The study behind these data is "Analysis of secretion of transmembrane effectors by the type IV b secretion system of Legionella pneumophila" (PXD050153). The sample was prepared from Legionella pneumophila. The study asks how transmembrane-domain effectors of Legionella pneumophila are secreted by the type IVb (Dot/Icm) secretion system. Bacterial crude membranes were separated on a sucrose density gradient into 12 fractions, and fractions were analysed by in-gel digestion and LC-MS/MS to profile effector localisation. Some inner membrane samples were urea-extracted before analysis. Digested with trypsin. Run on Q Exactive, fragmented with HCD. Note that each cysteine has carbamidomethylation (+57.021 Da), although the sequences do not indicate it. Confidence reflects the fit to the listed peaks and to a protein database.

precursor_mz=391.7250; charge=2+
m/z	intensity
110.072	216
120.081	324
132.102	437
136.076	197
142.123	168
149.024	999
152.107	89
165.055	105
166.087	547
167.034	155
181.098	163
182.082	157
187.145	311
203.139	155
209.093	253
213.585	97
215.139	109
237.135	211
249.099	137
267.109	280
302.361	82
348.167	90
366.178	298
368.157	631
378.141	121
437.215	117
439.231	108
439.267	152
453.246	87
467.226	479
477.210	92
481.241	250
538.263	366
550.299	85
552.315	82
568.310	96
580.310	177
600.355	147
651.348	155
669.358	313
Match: LTEHVAL - confident
PTMs: none; Elemental formula: C35H59N9O11; Calculated monoisotopic mass: 781.4334 Da; Precursor error: +2.6 ppm; Bond coverage: 6 of 6; Neutral mass: 781.435 Da; Termini: one end was not made by the enzyme; Order not fixed by the main ion series: none
Fragment annotation:
| m/z | ion |
|---|---|
| 368.157 | int TEH |
| 467.226 | int TEHV |
| 132.102 | y1 |
| 669.358 | y6 |
| 187.145 | a2 |
| 366.178 | int EHV |
| 481.241 | b4 |
| 110.072 | immonium H |
| 580.310 | b5 |
| 203.139 | y2 |
| 651.348 | b6 |
| 439.267 | y4 |
| 437.215 | int EHVA |
| 215.139 | b2 |
| 568.310 | y5 |
| 348.167 | int EHV-H2O |
| 453.246 | a4 |
| 550.299 | y5-H2O |
| 552.315 | a5 |